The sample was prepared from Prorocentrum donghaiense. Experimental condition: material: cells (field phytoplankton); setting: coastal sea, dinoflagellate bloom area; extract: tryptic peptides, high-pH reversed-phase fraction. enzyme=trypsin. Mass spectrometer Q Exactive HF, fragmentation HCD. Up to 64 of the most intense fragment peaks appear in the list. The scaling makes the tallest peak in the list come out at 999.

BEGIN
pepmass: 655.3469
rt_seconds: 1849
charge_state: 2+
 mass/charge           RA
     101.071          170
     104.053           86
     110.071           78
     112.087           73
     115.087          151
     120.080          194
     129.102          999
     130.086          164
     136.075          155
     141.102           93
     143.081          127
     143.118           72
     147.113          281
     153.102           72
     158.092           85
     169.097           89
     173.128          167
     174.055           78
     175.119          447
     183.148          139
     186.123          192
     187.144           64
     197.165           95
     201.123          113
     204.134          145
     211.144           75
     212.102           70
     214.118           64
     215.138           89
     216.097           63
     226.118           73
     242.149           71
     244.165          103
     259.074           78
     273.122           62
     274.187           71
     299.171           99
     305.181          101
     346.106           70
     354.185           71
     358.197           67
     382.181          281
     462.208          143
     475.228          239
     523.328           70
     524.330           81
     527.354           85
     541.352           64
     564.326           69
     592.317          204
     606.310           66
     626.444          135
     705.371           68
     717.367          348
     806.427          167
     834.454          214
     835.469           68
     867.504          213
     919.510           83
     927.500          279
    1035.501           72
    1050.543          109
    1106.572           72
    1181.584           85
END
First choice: KMMLTVSDVTGK
Confidence in the match: 99%
Mods: none
Formula: C55H100N14O18S2
Theoretical neutral mass: 1308.6781 Da
Precursor error: +0.8 ppm
Matched intensity: 30%
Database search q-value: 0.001
Neutral mass: 1308.679 Da
Fragment matches: 104.053 [immonium M], 129.102 [y1-H2O], 130.086 [y1-NH3], 147.113 [y1], 186.123 [y2-H2O], 204.134 [y2], 305.181 [y3], 606.310 [y6], 705.371 [y7], 806.427 [y8], 919.510 [y9], 1050.543 [y10], 1106.572 [b10], 1181.584 [y11]